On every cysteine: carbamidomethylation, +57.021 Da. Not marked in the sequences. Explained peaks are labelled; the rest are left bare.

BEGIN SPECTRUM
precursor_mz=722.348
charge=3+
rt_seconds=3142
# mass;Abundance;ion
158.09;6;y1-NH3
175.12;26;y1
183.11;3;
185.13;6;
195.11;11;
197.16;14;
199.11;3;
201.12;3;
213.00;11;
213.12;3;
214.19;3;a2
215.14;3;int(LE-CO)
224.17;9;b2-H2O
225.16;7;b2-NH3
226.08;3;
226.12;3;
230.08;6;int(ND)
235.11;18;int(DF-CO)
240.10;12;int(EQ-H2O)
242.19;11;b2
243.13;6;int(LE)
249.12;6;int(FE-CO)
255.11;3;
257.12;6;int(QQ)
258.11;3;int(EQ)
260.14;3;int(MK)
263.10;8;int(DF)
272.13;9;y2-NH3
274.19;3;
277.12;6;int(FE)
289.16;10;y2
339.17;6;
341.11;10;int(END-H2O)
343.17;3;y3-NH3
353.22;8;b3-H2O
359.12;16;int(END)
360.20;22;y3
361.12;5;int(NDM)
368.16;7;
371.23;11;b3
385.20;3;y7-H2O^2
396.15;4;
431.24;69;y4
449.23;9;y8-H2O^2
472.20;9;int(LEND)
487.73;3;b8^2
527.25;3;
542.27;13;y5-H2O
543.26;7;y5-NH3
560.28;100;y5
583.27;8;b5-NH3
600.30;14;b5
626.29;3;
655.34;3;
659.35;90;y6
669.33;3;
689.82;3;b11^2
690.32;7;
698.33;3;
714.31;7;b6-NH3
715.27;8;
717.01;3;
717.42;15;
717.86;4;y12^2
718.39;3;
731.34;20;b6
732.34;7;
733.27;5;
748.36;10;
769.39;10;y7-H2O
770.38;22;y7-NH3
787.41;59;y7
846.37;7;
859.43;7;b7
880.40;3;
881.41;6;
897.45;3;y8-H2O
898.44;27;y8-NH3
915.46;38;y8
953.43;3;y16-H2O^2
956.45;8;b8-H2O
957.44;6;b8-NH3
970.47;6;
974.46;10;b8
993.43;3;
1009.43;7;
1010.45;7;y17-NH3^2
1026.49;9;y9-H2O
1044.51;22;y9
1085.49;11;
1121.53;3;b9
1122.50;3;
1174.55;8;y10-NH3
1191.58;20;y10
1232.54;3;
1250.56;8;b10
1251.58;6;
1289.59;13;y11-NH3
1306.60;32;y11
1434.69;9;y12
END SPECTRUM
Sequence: KLENDMKDFEQQVEAANR 99%
Molecular formula: C90H145N27O33S
Share of listed intensity explained: 81%
Organism: Dreissena polymorpha
Precursor neutral mass: 2164.022 Da
Stretches of unproven order: K1-L2, N4-D5

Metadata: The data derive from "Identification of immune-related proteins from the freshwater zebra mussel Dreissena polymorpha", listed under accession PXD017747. The biological source of the sample is Dreissena polymorpha. Proteolytic enzyme: trypsin. Data acquired on Q Exactive HF.